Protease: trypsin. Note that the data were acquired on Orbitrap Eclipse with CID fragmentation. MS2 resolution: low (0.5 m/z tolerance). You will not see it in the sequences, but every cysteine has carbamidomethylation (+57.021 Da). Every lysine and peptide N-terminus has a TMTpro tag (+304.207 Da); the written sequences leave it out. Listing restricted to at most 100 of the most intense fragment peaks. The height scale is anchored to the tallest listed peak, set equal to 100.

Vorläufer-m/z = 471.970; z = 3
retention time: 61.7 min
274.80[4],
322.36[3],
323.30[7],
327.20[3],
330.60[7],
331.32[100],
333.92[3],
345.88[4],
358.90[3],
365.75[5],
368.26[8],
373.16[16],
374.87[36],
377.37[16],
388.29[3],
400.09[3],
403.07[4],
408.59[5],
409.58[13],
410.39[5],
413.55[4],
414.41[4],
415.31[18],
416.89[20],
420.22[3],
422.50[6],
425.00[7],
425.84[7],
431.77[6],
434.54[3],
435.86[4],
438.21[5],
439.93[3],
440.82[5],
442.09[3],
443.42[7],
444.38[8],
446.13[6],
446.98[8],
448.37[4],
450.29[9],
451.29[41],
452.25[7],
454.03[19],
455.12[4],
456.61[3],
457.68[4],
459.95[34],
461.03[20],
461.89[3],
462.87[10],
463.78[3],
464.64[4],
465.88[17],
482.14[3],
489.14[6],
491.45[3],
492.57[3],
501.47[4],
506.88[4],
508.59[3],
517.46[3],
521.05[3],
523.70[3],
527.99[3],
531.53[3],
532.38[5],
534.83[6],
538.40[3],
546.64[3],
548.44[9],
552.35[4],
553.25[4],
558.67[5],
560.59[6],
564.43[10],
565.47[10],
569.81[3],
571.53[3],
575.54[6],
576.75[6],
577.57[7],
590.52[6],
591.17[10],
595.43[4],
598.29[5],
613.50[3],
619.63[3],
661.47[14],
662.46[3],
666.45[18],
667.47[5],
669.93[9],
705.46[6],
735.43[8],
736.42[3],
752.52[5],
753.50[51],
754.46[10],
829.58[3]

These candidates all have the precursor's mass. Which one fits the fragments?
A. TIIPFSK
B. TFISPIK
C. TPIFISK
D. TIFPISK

B, TFISPIK.

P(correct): 95%
Fragment matches:
y3²⁺: 331.32
b4-H2O²⁺: 368.26
y4²⁺: 374.87
b4²⁺: 377.37
b5-H2O²⁺: 416.89
y1: 451.29
y1 13C: 452.25
y2: 564.43
y3: 661.47
y3 13C: 662.46
b3: 666.45
b3 13C: 667.47
b4: 753.50
b4 13C: 754.46